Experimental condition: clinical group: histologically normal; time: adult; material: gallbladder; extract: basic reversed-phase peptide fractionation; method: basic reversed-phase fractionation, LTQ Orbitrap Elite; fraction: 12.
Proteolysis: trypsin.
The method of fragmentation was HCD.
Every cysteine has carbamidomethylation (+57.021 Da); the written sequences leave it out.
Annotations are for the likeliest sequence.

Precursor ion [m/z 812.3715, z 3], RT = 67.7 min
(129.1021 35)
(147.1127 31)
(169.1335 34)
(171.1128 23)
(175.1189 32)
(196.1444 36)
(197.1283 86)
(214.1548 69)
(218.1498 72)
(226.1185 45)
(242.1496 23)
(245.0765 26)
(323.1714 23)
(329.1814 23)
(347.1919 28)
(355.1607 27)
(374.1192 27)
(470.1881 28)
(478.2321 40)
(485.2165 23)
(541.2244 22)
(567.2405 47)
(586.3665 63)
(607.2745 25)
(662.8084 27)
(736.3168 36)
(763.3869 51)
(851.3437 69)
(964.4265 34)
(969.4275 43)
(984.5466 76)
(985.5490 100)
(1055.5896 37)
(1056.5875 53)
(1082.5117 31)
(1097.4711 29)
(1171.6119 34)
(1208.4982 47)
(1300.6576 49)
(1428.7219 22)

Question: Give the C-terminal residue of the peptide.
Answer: That is lysine (K).

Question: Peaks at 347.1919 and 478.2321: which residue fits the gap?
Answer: A difference of 131.0402 is observed; it matches methionine (M), residue mass 131.0405.

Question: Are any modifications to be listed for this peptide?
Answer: Yes. Present: deamidation on Q12.

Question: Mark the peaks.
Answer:
  218.1498 y2
  214.1548 a2
  851.3437 y7
  1208.4982 y10
  969.4275 b8-NH3
  478.2321 y4
  736.3168 y6
  129.1021 y1-H2O
  964.4265 y8
  1082.5117 b9-NH3
  147.1127 y1
  1097.4711 y18^2+
  347.1919 y3
  374.1192 DEE internal
  662.8084 b11-H2O^2+
  607.2745 y5
  329.1814 y3-H2O
  242.1496 b2
  485.2165 b8-NH3^2+

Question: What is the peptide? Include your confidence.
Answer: QLEEERNSLQDQ(+0.98)LDEEMEAK - 0.90 / QLEEERN(+0.98)SLQDQLDEEMEAK - 0.05
Too few site-determining ions to place the modification firmly.